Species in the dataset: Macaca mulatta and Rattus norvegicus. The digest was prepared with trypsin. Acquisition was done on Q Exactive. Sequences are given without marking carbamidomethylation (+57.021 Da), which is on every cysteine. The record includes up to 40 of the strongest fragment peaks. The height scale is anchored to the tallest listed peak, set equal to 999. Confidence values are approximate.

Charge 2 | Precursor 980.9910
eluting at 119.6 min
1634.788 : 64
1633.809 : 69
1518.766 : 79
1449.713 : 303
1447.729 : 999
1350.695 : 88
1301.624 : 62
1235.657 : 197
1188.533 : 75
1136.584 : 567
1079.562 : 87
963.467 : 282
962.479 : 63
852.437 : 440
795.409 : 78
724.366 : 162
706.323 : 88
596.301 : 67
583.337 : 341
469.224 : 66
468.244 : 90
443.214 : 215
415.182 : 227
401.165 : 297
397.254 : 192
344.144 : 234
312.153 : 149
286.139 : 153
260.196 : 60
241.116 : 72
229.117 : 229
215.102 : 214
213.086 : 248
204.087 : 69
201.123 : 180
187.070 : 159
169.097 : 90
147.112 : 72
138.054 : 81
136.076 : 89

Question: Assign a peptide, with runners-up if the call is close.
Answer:
1. VDIDAPDVGVQGPDWHLK: almost certain, 99%

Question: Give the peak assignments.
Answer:
147.112  y1
260.196  y2
397.254  y3
583.337  y4
795.409  y6
852.437  y7
1079.562  y9
1136.584  y10
1235.657  y11
1350.695  y12
1447.729  y13
724.366  y13^2
1518.766  y14
1633.809  y15
215.102  b2
443.214  b4
962.479  y8-18
963.467  b10-18
169.097  internal AP
187.070  internal DA
201.123  internal DI-28
213.086  internal PD
229.117  internal DI
312.153  internal PDV
344.144  internal DID
415.182  internal DIDA
468.244  internal PDVGV
596.301  internal PDVGVQ

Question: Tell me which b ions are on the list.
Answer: b2 and b4.

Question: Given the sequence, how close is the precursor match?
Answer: The deviation from the calculated m/z of 980.9918 is -0.8 ppm.

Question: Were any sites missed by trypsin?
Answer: The peptide contains none.